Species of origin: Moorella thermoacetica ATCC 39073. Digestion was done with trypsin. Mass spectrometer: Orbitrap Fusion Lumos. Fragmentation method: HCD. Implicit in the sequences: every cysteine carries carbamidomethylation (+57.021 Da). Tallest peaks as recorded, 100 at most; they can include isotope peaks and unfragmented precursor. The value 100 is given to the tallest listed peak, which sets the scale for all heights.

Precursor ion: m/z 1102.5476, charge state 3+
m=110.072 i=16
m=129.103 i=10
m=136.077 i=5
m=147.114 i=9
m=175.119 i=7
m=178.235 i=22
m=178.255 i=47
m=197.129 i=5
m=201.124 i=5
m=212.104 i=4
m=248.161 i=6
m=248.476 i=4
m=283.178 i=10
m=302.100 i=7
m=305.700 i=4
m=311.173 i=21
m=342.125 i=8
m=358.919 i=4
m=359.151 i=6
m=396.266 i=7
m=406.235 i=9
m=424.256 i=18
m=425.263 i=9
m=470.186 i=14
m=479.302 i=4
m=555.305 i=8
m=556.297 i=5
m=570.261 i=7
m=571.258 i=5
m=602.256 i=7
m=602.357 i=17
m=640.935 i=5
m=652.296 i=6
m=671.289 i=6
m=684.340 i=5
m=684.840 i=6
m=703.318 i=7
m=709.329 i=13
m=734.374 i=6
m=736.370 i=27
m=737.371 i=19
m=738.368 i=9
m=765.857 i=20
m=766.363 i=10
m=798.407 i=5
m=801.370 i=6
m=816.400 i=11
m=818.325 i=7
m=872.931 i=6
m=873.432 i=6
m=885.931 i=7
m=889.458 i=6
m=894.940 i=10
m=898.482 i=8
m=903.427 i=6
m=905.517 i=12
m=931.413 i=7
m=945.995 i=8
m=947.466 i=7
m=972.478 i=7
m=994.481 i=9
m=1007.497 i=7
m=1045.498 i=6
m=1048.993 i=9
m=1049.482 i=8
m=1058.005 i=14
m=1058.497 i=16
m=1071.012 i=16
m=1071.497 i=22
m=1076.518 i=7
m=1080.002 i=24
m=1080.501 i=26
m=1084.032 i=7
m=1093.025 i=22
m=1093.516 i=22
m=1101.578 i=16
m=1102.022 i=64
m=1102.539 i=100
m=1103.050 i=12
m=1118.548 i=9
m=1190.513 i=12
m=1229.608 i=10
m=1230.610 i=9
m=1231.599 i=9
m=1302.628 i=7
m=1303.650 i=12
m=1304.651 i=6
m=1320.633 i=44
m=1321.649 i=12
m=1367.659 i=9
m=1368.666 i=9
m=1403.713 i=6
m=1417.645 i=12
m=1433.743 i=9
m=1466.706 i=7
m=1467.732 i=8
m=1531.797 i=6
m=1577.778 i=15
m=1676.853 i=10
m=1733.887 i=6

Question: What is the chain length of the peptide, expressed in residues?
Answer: 30 residues long.

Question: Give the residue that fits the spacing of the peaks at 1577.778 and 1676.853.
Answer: It works out to 99.075, which fits valine (V) (residue mass 99.068).

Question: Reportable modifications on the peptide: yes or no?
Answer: No, none to report.

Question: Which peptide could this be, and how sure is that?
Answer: {"KNMEEALSGDDLNLVVGSLPFEGEEELKDK": "99%"}

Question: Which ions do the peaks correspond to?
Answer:
ion	m/z
y1-H2O	129.103
y1	147.114
b12²⁺	652.296
b6	703.318
b13²⁺	709.329
b14²⁺	765.857
b14²⁺+i	766.363
b7	816.400
b8	903.427
y8	947.466
y9	1076.518
b11	1190.513
y11-H2O	1302.628
y11	1320.633
b13	1417.645
y12	1433.743
y27²⁺	1466.706
y14	1577.778
y15	1676.853

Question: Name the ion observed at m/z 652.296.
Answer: The ion b12²⁺ accounts for m/z 652.296: the first 12 residues (KNMEEALSGDDL), charge 2+.